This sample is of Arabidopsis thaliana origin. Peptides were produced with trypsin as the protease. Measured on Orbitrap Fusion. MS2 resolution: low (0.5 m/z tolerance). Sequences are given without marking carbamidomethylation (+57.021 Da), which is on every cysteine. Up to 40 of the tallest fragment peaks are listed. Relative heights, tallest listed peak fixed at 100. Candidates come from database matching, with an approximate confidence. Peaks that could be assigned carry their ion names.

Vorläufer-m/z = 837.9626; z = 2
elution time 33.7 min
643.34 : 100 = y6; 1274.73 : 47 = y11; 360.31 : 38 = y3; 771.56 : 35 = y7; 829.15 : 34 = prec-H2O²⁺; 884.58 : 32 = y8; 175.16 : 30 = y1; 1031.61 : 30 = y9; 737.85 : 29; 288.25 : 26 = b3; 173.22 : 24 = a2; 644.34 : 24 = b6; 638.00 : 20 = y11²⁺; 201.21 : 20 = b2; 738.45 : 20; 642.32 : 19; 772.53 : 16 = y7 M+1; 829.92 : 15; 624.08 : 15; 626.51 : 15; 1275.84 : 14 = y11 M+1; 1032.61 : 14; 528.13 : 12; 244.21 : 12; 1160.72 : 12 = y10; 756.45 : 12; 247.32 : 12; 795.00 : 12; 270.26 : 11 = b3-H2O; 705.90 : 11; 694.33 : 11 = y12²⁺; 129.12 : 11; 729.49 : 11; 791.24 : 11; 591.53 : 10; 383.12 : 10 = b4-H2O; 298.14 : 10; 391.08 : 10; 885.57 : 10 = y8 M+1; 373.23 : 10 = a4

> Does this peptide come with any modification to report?
Negative.

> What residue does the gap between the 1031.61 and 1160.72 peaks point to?
Taking the difference yields 129.11, in agreement with glutamate (E), residue mass 129.04.

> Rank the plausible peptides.
1. SLSINEFLKPADGKR, almost certain

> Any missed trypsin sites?
1, after K14.

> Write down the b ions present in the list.
b2, b3 and b6.

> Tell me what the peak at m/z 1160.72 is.
m/z 1160.72 is labelled y10, which refers to the last 10 residues (EFLKPADGKR), charge 1+.

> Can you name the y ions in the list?
y1, y3, y6, y7, y8, y9, y10, y11 and y12.